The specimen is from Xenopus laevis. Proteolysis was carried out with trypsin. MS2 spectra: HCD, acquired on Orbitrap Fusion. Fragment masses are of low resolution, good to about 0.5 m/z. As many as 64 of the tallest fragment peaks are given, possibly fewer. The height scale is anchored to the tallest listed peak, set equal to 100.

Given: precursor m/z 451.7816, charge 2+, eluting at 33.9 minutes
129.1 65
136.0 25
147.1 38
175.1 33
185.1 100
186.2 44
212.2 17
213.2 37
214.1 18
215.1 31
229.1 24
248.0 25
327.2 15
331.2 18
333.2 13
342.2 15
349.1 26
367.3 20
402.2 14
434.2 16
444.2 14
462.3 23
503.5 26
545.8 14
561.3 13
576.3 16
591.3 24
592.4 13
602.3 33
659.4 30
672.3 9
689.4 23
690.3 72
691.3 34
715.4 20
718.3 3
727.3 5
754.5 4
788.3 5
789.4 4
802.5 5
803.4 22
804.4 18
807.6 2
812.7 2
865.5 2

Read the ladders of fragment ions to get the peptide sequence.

Precursor m/z = 451.7816, charge = 2+, neutral mass = 901.549 Da.

y series | from C-terminus | start H2O + H+ (19.018):
y1 147.1: +128.1 = K/Q
y2 248.0: +100.9 = T
y3 349.1: +101.1 = T
y4 462.3: +113.2 = L/I
y5 591.3: +129.0 = E
y6 690.3: +99.0 = V
y7 803.4: +113.1 = L/I
Intact peptide (MH+) less the final y ion: 99.2 = V

The spectrum is assigned to VLVELTTK, calculated mass 901.548 Da. The mass differences alone cannot distinguish L from I or K from Q.

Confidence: confident
Assignments:
y1 147.1
y2 248.0
y3 349.1
y4 462.3
y5 591.3
y6 690.3
y7 803.4
y7++ 402.2
b2 213.2
y1-H2O 129.1
y3-H2O 331.2
y6-H2O 672.3
a2 185.1
y6 isotope 691.3